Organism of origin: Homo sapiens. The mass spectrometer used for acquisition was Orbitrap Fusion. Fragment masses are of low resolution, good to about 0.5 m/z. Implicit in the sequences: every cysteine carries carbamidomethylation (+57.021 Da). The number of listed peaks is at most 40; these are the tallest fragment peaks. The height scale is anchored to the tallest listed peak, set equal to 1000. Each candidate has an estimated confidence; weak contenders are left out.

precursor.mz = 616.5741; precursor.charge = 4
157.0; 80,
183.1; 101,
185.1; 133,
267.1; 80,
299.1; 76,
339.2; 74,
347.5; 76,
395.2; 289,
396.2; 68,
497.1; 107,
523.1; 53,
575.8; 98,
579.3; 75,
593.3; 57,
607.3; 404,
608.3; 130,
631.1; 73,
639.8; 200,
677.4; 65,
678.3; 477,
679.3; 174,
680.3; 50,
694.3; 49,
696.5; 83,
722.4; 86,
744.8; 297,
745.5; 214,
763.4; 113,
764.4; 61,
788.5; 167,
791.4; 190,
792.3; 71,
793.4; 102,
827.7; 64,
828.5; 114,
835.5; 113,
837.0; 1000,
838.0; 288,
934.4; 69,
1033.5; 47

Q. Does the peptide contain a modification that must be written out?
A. Yes. The peptide carries the following: a heavy SILAC label on R1, a heavy SILAC label on R18 and a heavy SILAC label on R21.

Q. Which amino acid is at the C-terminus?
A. R, arginine.

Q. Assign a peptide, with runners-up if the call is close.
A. R[Label:13C(6)15N(4)]LDPDAIPSPIQVIEDDR[Label:13C(6)15N(4)]NNR[Label:13C(6)15N(4)] - very high

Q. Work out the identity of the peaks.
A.
185.1	y1
299.1	y2
395.2	b3
497.1	y12³⁺
575.8	y9²⁺
579.3	y4
593.3	b11²⁺
607.3	b5
608.3	b5 M+1
639.8	y10²⁺
677.4	y5-NH3
678.3	b6
679.3	b6 M+1
694.3	y5
696.5	y11²⁺
722.4	b19³⁺
744.8	y12²⁺
763.4	b14²⁺ or a7
788.5	y13²⁺
791.4	b7
837.0	y14²⁺
1033.5	y8-H2O